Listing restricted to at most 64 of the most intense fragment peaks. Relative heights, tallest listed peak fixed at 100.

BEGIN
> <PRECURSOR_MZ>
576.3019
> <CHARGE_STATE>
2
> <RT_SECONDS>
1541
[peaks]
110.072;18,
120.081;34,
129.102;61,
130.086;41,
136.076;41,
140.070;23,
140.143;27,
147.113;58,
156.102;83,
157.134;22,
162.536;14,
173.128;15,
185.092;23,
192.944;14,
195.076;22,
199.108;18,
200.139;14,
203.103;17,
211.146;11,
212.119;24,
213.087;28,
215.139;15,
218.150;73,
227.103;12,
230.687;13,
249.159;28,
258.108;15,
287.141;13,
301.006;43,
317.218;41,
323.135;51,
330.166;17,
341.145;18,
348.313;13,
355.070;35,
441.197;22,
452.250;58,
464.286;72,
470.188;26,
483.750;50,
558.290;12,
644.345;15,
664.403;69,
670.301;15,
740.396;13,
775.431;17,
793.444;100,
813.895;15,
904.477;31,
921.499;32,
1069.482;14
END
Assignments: [(147.113, "y1"), (218.150, "y2"), (317.218, "y3"), (464.286, "y4"), (664.403, "y5"), (793.444, "y6"), (921.499, "y7"), (129.102, "y1-18"), (130.086, "y1-17"), (200.139, "y2-18"), (775.431, "y6-18"), (904.477, "y7-17"), (452.250, "y7-18^2"), (213.087, "b2-18"), (341.145, "b3-18"), (470.188, "b4-18"), (670.301, "b5-18"), (203.103, "a2"), (258.108, "int. QE"), (330.166, "int. EK[+72.0211]"), (120.081, "imm F")]
Call: ETQEK[+72.0211]FVAK
Est. probability: 90%
Modifications: lactylation on K5
Precursor mass error: +1.9 ppm
Intensity explained: 54%
Cleavages seen: 7 of 8
Protein: Aldehyde dehydrogenase family 3 member B1 isoform X2 (LOC113213548, A0A6J1T9U0)
Observed mass: 1150.589 Da

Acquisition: Species sampled: Frankliniella sp. BIOUG14947-G11. Sample details: material: whole insect; extract: anti-lactyllysine immunoaffinity enrichment. Proteins were cut into peptides with trypsin. The mass spectrometer used was Q Exactive HF, with HCD as the fragmentation method.